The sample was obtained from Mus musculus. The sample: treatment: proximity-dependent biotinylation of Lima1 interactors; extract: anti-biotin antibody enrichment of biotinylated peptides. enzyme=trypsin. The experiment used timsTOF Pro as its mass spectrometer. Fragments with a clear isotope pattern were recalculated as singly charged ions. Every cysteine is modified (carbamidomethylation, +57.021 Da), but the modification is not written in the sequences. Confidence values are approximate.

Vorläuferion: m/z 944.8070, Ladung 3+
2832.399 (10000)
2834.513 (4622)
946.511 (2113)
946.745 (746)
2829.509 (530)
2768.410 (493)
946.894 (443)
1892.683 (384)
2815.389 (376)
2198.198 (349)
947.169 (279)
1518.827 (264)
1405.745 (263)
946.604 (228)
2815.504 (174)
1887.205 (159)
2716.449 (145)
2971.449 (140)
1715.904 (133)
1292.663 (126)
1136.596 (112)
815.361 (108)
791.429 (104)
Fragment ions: 815.361 y6; 1292.663 b11; 1405.745 b12; 1518.827 b13; 1715.904 b15-H2O; 2832.399 p
Candidate sequences: {"RKPVEGYDISFLITNFHTEQM[+15.9949]YK": "60%", "another sequence or form": "40%"}